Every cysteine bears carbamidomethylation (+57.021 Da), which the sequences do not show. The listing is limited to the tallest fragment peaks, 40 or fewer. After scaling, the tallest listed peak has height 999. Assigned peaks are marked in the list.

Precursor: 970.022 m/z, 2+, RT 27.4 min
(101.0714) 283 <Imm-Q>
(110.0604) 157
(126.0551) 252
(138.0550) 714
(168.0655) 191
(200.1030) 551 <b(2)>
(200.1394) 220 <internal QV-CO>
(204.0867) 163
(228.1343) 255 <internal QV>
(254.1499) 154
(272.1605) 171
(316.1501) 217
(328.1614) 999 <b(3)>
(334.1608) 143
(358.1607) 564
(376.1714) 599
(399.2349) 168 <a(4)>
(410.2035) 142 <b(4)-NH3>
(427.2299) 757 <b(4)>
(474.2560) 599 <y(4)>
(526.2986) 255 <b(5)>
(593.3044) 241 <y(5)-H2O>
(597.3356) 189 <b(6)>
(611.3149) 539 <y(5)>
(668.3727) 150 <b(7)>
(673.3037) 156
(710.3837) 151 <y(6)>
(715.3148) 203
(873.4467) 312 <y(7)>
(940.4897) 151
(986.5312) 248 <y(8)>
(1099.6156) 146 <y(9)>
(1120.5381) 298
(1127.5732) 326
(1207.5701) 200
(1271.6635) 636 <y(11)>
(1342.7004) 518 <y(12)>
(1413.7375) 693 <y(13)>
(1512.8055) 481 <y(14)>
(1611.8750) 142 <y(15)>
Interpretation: AQQVVAAGDIIYVHPTEK (99%)
Modified residues: none
Explained intensity: 65%
Order taken from the database: A1-Q2, G8-D9, P15-K18

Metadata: Species: Legionella pneumophila. Proteolysis: trypsin. Data were collected with HCD fragmentation on Q Exactive.